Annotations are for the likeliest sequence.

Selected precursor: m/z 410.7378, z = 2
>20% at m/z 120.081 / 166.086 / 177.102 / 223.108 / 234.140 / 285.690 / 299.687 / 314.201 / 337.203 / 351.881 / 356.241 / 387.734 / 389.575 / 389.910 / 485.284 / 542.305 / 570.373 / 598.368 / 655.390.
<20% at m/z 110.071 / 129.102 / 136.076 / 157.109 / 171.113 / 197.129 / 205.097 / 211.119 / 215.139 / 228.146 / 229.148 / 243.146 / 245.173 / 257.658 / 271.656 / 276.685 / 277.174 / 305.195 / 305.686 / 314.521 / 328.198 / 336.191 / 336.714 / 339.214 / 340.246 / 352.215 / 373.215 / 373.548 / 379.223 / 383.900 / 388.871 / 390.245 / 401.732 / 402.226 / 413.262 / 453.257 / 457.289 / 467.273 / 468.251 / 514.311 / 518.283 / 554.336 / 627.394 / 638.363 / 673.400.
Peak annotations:
166.086: y1 +F
223.108: y2 +G
336.191: y3 +I
228.146: b2 +RA
356.241: b3 +K
485.284: b4 +E
243.146: b4(2+)
598.368: b5 +I
299.687: b5(2+)
655.390: b6 +G
328.198: b6(2+)
205.097: y2-H2O
211.119: b2-NH3
339.214: b3-NH3
467.273: b4-H2O
234.140: b4-H2O(2+)
638.363: b6-NH3
457.289: a4
570.373: a5
627.394: a6
401.732: precursor-H2O(2+)
402.226: precursor-NH3(2+)
171.113: int. IG
120.081: imm(F)
Match: RAKEIGF
Probability: 0.70
Neutral mass: 819.461 Da

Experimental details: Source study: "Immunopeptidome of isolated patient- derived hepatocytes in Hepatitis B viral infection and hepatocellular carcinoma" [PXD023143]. The sample derives from Homo sapiens. Conditions of this sample: extract: HLA-I bound peptides (immunoprecipitation). Data were acquired on peptides that had not been treated with a protease. The instrument in this experiment was Orbitrap Fusion Lumos; ions were fragmented by HCD.